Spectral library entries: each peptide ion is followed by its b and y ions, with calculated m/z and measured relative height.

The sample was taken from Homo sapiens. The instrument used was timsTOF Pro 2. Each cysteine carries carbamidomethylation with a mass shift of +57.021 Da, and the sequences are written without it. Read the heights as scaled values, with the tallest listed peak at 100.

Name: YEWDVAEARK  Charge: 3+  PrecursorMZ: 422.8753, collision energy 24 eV
> 574.3307 100 "y5";
> 788.4261 69 "y7";
> 503.2936 62 "y4";
> 673.3992 48 "y6";
> 374.2510 47 "y3";
> 487.7563 43 "y8^2";
> 552.2776 31 "y9^2";
> 337.2032 20 "y6^2";
> 594.2195 16 "b4";
> 293.1132 11 "b2";
> 287.6690 8 "y5^2";
> 764.3250 8 "b6";
> 974.5054 8 "y8";
> 394.7167 7 "y7^2";
> 252.1505 5 "y4^2";
> 479.1925 5 "b3";
> 693.2878 4 "b5";
> 303.2139 3 "y2"

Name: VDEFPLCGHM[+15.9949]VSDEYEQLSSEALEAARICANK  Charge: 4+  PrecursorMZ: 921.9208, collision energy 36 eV
> 344.1452 100 "b3";
> 918.4026 86 "b8";
> 673.3483 76 "y12^2";
> 962.8900 74 "b16^2";
> 1027.0046 68 "y18^2";
> 491.2137 64 "b4";
> 898.3687 63 "b15^2";
> 760.3803 55 "y14^2";
> 945.4729 53 "y17^2";
> 694.8023 51 "b12^2";
> 752.3158 50 "b13^2";
> 761.4087 49 "y6";
> 816.9223 43 "y15^2";
> 651.2863 42 "b11^2";
> 1026.9193 42 "b17^2";
> 1149.0393 42 "y20^2";
> 880.9516 42 "y16^2";
> 1242.0896 42 "y22^2";
> 1091.5259 38 "y19^2";
> 816.8371 37 "b14^2";
> 1388.5973 32 "b12";
> 861.3811 32 "b7";
> 588.2664 31 "b5";
> 701.3505 28 "b6";
> 1503.6243 26 "b13";
> 492.2235 21 "y4";
> 1083.4613 13 "b18^2";
> 1632.6669 11 "b14"

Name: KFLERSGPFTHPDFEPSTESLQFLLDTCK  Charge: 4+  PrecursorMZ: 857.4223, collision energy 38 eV
> 894.9388 100 "b15^2";
> 896.4546 73 "y7";
> 986.9813 54 "b17^2";
> 636.3021 46 "y5";
> 1266.1136 44 "b22^2";
> 830.4175 40 "b14^2";
> 448.7310 39 "y7^2";
> 1102.0264 39 "b19^2";
> 1037.5051 38 "b18^2";
> 582.3140 38 "b10^2";
> 512.7603 36 "y8^2";
> 1145.5424 35 "b20^2";
> 1137.5973 32 "y9";
> 408.1911 28 "y3";
> 884.4271 28 "y15^2";
> 1339.6479 27 "b23^2";
> 307.1435 27 "y2";
> 1024.5132 26 "y8";
> 727.8634 26 "y12^2";
> 749.3862 26 "y6";
> 1163.6207 26 "b10";
> 381.2189 25 "b6^2";
> 1397.7324 25 "b12";
> 1202.0845 25 "b21^2";
> 677.3396 24 "y11^2";
> 1353.6719 22 "y11";
> 1224.6293 18 "y10";
> 523.2181 17 "y4";
> 957.9613 13 "y16^2"

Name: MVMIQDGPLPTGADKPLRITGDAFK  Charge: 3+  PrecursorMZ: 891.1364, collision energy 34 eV
> 362.1566 100 "b3";
> 1183.5850 80 "b11";
> 977.5414 77 "y19^2";
> 623.3693 63 "y11^2";
> 365.2183 55 "y3";
> 1270.6807 55 "y24^2";
> 985.4846 47 "b9";
> 718.3262 47 "b6";
> 1245.7313 40 "y11"

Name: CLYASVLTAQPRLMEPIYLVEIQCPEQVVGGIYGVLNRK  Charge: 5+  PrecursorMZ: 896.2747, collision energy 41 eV
> 814.9596 100 "y15^2";
> 959.0042 95 "y17^2";
> 894.9749 66 "y16^2";
> 538.8142 64 "y10^2";
> 915.9657 60 "b16^2";
> 802.9180 47 "b14^2";
> 972.5077 47 "b17^2";
> 274.1220 45 "b2";
> 1160.1156 44 "b20^2";
> 1110.5814 44 "b19^2";
> 694.3229 43 "b6";
> 737.3978 39 "b13^2";
> 508.2224 38 "b4";
> 686.4308 38 "y6";
> 1080.0675 38 "y19^2";
> 1015.5462 36 "y18^2";
> 437.1853 35 "b3";
> 849.4941 31 "y7";
> 629.4093 31 "y5";
> 1224.6370 31 "b21^2";
> 1054.0394 30 "b18^2";
> 908.4546 29 "b8";
> 1129.6017 29 "y20^2";
> 979.4918 28 "b9";
> 530.3409 27 "y4";
> 595.2545 26 "b5";
> 1107.5503 26 "b10";
> 962.5782 25 "y8";
> 1076.6211 25 "y10";
> 867.4393 24 "b15^2";
> 1186.1438 19 "y21^2";
> 1175.6896 18 "y11";
> 807.4069 17 "b7"